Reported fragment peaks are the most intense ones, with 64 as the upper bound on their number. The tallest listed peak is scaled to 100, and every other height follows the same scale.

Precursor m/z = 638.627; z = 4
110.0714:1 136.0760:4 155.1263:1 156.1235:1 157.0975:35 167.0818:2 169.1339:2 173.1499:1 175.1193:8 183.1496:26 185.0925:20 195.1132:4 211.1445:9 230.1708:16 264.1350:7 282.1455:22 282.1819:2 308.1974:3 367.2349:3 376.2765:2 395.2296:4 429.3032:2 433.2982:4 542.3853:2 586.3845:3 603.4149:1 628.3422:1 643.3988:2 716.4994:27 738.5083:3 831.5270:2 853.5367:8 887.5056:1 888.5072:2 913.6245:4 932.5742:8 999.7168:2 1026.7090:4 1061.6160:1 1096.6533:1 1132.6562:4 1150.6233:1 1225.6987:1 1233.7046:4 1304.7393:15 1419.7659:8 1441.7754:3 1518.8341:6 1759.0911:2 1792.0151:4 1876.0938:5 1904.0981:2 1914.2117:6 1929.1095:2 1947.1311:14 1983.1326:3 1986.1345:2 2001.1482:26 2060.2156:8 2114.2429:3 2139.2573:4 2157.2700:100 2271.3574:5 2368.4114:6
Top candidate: SPPIPLAK(tmt)VDATAETDLAK(tmt)R (firm)
Mods: a TMT 6/10/11-plex tag on K8 and a TMT 6/10/11-plex tag on K19
Elemental formula: C108[13C]8H197N27[15N]2O34
Calculated mass: 2550.4787 Da
Explained intensity: 80%
Bonds covered: 17 of 19
Species: Homo sapiens
Order not fixed by the main ion series: S1-P2, A18-K19
Assignments: 175.1193 -> y_1, 603.4149 -> y_3, 716.4994 -> y_4, 831.5270 -> y_5, 932.5742 -> y_6, 1061.6160 -> y_7, 1132.6562 -> y_8, 1233.7046 -> y_9, 1304.7393 -> y_10, 1419.7659 -> y_11, 1518.8341 -> y_12, 1876.0938 -> y_13, 1947.1311 -> y_14, 2060.2156 -> y_15, 2157.2700 -> y_16, 185.0925 -> b_2, 282.1455 -> b_3, 395.2296 -> b_4, 586.3845 -> y_3-NH3, 1929.1095 -> y_14-H2O, 2139.2573 -> y_16-H2O, 167.0818 -> b_2-H2O, 264.1350 -> b_3-H2O, 157.0975 -> a_2, 367.2349 -> a_4, 183.1496 -> PI-CO internal, 195.1132 -> PP internal, 211.1445 -> PI internal, 282.1819 -> PLA internal, 308.1974 -> PPI internal, 429.3032 -> AK(tmt) internal, 542.3853 -> LAK(tmt) internal, 643.3988 -> AK(tmt)VD internal, 738.5083 -> PLAK(tmt)V internal, 853.5367 -> PLAK(tmt)VD internal, 230.1708 -> intact tag

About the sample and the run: The sample is from Homo sapiens. Sample details: strain: iPSC line with NKX2-1 GFP and SFTPC tdTomato reporters; material: iPSC-derived alveolar epithelial type 2 cells; genotype: doxycycline-inducible KRAS G12D in AAVS1; extract: whole proteome; tmt mix: doxycycline vs vehicle. Enzyme: trypsin. The spectra were recorded on Q Exactive HF-X. Multiply charged fragments may be listed at their singly charged m/z, since the data were charge-deconvoluted.